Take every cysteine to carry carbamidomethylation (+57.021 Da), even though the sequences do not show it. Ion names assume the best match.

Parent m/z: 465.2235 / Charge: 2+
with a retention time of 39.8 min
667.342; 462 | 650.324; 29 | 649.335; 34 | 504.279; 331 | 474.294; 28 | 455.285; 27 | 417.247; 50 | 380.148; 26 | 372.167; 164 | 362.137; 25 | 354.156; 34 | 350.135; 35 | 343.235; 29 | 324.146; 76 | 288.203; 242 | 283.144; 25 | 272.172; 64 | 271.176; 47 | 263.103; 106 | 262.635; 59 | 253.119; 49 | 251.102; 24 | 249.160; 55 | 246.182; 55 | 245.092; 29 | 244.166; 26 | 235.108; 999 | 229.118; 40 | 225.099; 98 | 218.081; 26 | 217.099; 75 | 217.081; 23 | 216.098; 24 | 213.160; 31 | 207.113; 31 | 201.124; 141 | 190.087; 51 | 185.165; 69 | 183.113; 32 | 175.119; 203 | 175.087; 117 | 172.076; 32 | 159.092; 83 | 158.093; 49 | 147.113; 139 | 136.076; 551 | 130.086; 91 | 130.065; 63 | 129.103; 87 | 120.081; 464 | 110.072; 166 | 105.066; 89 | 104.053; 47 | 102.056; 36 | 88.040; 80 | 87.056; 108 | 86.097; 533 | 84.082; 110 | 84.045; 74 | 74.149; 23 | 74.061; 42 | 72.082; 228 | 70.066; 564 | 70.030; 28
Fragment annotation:
mz,ion
84.045,imm E-H2O
86.097,imm L/I
88.040,a1
102.056,imm E
120.081,imm F
136.076,imm Y
158.093,y1-NH3
175.119,y1
217.081,internal SE
235.108,a2
245.092,b2-H2O
251.102,internal YS
263.103,b2
271.176,y2-NH3
288.203,y2
362.137,internal YSE-H2O
380.148,internal YSE
417.247,y3
504.279,y4
649.335,y5-H2O
667.342,y5
Peptide: DFYSEIR
How sure: 98%
Molecular formula: C42H60N10O14; Theoretical neutral mass: 928.4290 Da; Precursor error: +3.7 ppm

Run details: Enzymatic digestion was performed using trypsin. Fragmentation mode: HCD.